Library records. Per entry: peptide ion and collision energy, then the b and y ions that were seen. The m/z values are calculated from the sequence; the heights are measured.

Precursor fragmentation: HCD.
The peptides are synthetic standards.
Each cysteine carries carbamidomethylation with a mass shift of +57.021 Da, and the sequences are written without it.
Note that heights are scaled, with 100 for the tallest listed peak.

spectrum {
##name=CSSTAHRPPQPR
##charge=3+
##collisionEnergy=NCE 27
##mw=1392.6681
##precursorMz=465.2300
peak 248.070 16 b2
peak 375.722 11 y6++
peak 400.677 7 b7++
peak 444.252 27 y7++
peak 479.770 19 y8++
peak 530.294 34 y9++
peak 573.810 100 y10++
peak 594.336 6 y5
peak 617.326 51 y11++
}

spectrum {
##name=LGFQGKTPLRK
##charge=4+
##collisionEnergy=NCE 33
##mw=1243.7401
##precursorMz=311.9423
peak 147.113 6 y1
peak 171.113 2 b2
peak 257.179 10 y4++
peak 303.214 9 y2
peak 307.703 3 y5++
peak 371.750 1 y6++
peak 400.261 3 y7++
peak 415.232 1 b8++
peak 416.298 15 y3
peak 464.290 1 y8++
peak 513.351 100 y4
peak 614.398 39 y5
peak 742.493 6 y6
peak 799.515 8 y7
}

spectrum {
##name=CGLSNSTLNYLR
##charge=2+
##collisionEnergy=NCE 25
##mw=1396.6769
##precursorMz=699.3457
peak 175.119 16 y1
peak 218.059 50 b2
peak 288.203 14 y2
peak 331.143 82 b3
peak 418.175 18 b4
peak 433.740 1 y7++
peak 451.266 17 y3
peak 532.218 6 b5
peak 534.278 2 y9++
peak 565.309 29 y4
peak 590.820 3 y10++
peak 619.250 5 b6
peak 619.330 2 y11++
peak 678.393 24 y5
peak 720.298 1 b7
peak 779.441 34 y6
peak 833.382 2 b8
peak 866.473 42 y7
peak 947.425 2 b9
peak 980.516 47 y8
peak 1067.548 100 y9
peak 1110.488 2 b10
peak 1180.632 14 y10
peak 1223.573 2 b11
peak 1237.654 5 y11
}

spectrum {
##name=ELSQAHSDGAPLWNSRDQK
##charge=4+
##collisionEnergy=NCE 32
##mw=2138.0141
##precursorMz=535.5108
peak 147.113 20 y1
peak 243.134 13 b2
peak 275.171 37 y2
peak 381.868 31 y9+++
peak 390.198 5 y3
peak 467.230 37 y7++
peak 523.773 19 y8++
peak 537.594 30 y14+++
peak 561.273 32 y15+++
peak 572.299 100 y9++
peak 603.959 5 y16+++
peak 632.970 73 y17+++
peak 636.328 13 y11++
peak 693.842 14 y12++
peak 737.358 29 y13++
peak 747.374 65 y6
peak 805.887 16 y14++
peak 841.406 21 y15++
peak 933.454 57 y7
peak 1046.538 6 y8
peak 1143.591 6 y9
}

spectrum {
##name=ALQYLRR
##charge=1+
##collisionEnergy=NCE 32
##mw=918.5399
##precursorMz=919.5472
peak 175.119 10 y1
peak 313.187 2 b3
peak 331.220 1 y2
peak 476.250 3 b4
peak 589.334 2 b5
peak 745.436 100 b6
}

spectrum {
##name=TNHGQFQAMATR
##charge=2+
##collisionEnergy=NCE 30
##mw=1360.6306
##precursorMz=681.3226
peak 175.119 5 y1
peak 216.098 3 b2
peak 347.204 8 y3
peak 353.157 19 b3
peak 410.178 4 b4
peak 478.244 3 y4
peak 538.237 3 b5
peak 549.281 10 y5
peak 573.777 100 y10++
peak 630.799 10 y11++
peak 677.340 13 y6
peak 685.305 4 b6
peak 824.408 25 y7
peak 952.467 19 y8
peak 1009.488 76 y9
peak 1146.547 9 y10
}

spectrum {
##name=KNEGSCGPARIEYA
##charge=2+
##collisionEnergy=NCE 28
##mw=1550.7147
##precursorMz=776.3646
peak 243.145 16 b2
peak 253.118 18 y2
peak 372.188 22 b3
peak 382.161 3 y3
peak 429.209 5 b4
peak 495.245 3 y4
peak 516.241 8 b5
peak 529.246 18 b10++
peak 585.788 17 b11++
peak 650.309 100 b12++
peak 651.346 9 y5
peak 676.272 11 b6
peak 712.317 8 y13++
peak 722.383 4 y6
peak 731.841 74 b13++
peak 733.293 6 b7
peak 819.436 21 y7
peak 876.457 41 y8
peak 901.383 3 b9
peak 1036.488 24 y9
peak 1057.484 8 b10
peak 1123.520 17 y10
peak 1170.568 3 b11
peak 1180.542 53 y11
peak 1299.611 3 b12
peak 1309.584 35 y12
peak 1423.627 30 y13
}

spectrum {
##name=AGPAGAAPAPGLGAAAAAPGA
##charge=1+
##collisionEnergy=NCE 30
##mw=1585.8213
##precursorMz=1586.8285
peak 226.119 17 b3
peak 244.129 17 y3
peak 297.156 35 b4
peak 354.177 23 b5
peak 425.214 61 b6
peak 496.251 100 b7
peak 593.304 43 b8
peak 664.341 75 b9
peak 818.416 11 b11
peak 923.495 99 y12
peak 931.500 39 b12
peak 988.521 14 b13
peak 1059.558 15 b14
peak 1091.584 41 y14
peak 1130.595 17 b15
peak 1201.632 13 b16
peak 1272.670 16 b17
peak 1343.707 17 b18
}

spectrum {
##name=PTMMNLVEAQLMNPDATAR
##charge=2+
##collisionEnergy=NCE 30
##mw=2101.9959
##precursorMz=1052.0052
peak 175.119 14 y1
peak 199.108 20 b2
peak 246.156 5 y2
peak 330.148 42 b3
peak 347.204 4 y3
peak 418.241 47 y4
peak 461.189 18 b4
peak 533.268 3 y5
peak 575.232 34 b5
peak 630.321 63 y6
peak 688.316 46 b6
peak 744.363 50 y7
peak 787.384 17 b7
peak 875.404 51 y8
peak 916.427 8 b8
peak 988.488 51 y9
peak 1115.522 6 b10
peak 1116.547 47 y10
peak 1187.584 74 y11
peak 1316.626 100 y12
peak 1415.695 58 y13
peak 1528.779 18 y14
peak 1642.822 18 y15
}